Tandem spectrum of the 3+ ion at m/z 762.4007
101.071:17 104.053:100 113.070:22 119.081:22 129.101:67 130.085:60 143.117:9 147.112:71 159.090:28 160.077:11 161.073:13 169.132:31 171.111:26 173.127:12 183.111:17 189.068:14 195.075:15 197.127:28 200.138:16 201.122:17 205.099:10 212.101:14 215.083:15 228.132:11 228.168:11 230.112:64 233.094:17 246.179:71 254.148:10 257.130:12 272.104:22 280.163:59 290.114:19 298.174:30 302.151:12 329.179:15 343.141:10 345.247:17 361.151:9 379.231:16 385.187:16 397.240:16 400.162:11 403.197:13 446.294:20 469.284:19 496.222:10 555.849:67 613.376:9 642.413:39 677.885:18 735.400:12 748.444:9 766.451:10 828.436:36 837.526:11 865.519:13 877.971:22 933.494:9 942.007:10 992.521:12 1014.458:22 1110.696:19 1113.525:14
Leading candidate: LGMTQVWDEN[Deamidated]NRVVPVTVVK 98%
Elemental formula: C101H165N27O31S
Bonds covered: 13 of 19
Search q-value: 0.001
Source protein: Large ribosomal subunit protein uL3 (rplC, Q9L0E0)
Residues: 13-32
Protein's organism: Streptomyces coelicolor
Peak identities:
104.053: M immonium
147.112: y1
246.179: y2
555.849: y10(2+)
129.101: y1-H2O
230.112: int TQ
130.085: y1-NH3
280.163: int PVT-H2O
642.413: y6
828.436: y14(2+)
169.132: int VP-CO
298.174: int PVT
197.127: int VP
159.090: W immonium
171.111: b2
272.104: int GMT-H2O
877.971: y15(2+)
446.294: y4
1110.696: y10
290.114: int GMT
469.284: int NRVV
677.885: y12(2+)
183.111: int VT-H2O
201.122: int VT
233.094: int MT
345.247: y3
101.071: Q immonium
397.240: int VPVT
200.138: int QV-CO
385.187: b4-H2O
329.179: int TQV
215.083: int MT-H2O
212.101: int TQ-H2O
189.068: int GM
161.073: int GM-CO
403.197: b4
992.521: y17(2+)
735.400: y13(2+)
302.151: b3
173.127: y3(2+)
228.168: y2-H2O
228.132: int QV
205.099: int MT-CO
942.007: y16(2+)
343.141: int MTQ-H2O
361.151: int MTQ
933.494: y16-NH3(2+)
143.117: a2

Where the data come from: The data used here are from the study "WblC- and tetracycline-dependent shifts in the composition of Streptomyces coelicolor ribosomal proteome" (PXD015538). The sample under study is from Streptomyces coelicolor A3(2). Sample conditions: strain: A3(2); material: 70S ribosome fraction; genotype: wblC deletion mutant; treatment: tetracycline; dose: 0.25 µg/ml; time: 2 h. Protease for the digest: trypsin. Fragment spectra were generated by HCD and measured on Q Exactive.